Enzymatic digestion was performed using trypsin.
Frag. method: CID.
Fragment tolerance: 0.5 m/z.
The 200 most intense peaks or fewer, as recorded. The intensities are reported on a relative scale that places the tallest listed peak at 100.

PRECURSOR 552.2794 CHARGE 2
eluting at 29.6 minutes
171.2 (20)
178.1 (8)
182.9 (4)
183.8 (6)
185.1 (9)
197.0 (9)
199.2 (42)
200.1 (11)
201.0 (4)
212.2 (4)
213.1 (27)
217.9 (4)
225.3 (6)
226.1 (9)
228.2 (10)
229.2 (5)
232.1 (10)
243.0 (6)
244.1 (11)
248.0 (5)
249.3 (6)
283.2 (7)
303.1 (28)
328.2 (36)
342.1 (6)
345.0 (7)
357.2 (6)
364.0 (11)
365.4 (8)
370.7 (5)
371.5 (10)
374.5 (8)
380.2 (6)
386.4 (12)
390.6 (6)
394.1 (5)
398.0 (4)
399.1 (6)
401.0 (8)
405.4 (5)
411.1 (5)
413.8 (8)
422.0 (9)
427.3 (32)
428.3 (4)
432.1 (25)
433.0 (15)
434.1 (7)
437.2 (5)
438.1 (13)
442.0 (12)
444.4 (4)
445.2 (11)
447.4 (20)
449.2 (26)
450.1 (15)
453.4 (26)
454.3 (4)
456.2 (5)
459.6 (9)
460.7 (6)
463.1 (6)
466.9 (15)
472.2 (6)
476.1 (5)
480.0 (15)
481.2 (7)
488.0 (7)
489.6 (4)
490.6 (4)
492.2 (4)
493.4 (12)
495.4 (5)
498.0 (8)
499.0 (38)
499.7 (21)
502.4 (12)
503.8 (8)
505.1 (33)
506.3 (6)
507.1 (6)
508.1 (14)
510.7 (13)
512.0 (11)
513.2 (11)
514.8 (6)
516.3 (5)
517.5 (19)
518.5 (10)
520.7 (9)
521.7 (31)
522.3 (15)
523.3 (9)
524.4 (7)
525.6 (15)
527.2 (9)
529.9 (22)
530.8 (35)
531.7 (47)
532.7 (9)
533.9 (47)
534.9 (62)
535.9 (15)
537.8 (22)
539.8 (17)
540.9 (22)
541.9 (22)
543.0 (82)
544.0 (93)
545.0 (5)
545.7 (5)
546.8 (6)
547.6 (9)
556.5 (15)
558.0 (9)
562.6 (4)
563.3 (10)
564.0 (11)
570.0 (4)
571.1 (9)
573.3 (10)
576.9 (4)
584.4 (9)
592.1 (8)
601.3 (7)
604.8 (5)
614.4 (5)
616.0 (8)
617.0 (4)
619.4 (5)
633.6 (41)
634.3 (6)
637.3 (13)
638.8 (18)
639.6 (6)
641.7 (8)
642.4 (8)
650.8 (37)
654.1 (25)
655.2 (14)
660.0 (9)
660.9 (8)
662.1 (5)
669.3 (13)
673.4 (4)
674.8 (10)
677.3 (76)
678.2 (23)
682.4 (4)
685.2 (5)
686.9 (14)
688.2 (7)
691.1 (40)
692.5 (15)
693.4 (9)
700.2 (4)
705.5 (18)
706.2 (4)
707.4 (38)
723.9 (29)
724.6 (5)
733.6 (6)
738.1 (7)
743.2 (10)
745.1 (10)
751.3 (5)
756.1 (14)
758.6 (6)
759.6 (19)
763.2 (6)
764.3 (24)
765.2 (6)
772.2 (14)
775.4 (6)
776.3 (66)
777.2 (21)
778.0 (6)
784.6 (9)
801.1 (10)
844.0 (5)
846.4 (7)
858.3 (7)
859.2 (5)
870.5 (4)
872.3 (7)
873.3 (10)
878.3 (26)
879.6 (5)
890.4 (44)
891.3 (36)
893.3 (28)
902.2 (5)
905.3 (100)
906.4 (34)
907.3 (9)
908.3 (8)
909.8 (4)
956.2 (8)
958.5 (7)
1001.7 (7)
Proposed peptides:
1. VVEVNMEAGR [99%]
PTMs: none | Molecular formula: C45H78N14O16S | Precursor mass error: +0.1 ppm | Share of listed intensity explained: 22% | Bond coverage: 7 of 9 | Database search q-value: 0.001 | Neutral mass: 1102.544 Da
Ions assigned: {"171.2": "a2", "199.2": "b2", "232.1": "y2", "303.1": "y3", "328.2": "b3", "427.3": "b4", "428.3": "b4 M+1", "432.1": "y4", "543.0": "prec-H2O²⁺", "563.3": "y5", "677.3": "y6", "678.2": "y6 M+1", "776.3": "y7", "777.2": "y7 M+1", "872.3": "b8", "905.3": "y8", "906.4": "y8 M+1"}